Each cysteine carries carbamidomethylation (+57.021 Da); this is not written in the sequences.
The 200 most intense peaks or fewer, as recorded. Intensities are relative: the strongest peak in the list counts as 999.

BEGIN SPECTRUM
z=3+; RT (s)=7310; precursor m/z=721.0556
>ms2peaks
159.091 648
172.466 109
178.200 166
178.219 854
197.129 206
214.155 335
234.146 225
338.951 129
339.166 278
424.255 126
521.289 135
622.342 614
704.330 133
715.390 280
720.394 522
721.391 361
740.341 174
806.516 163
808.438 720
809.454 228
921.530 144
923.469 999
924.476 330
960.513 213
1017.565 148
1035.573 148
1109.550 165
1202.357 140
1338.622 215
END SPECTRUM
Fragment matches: y(2) +SK 234.146, y(5) +STV 521.289, y(6) +T 622.342, y(8) +SV 808.438, y(9) +D 923.469, y(10) +W 1109.550, y(12) +DN 1338.622, y(17)^2+ 960.513, b(3)-NH3 339.166, b(7)-NH3 806.516, b(9)-NH3 1035.573, a(2) 214.155, p-NH3^3+ 715.390, imm W 159.091, y(9) isotope 924.476
Peptide candidates:
#1 QLNLKLLDNWDSVTSTVSK | 90%
Elemental formula: C95H157N25O32
Theoretical neutral mass: 2160.1426 Da
Bonds covered: 8 of 18
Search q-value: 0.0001
Order not fixed by the main ion series: Q1-L2, N3-L7, D8-N9, S12-V13, S15-V17, S18-K19

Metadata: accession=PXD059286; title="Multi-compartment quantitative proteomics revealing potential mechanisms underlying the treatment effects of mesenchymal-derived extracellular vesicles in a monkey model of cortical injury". The origin of the sample is Macaca mulatta. The sample: material: depleted plasma; health: cortical injury of primary motor cortex; time: 14 days after injury (before second infusion). Cleavage enzyme: trypsin. The peptide ions were fragmented by HCD; the mass spectrometer was Orbitrap Fusion Lumos.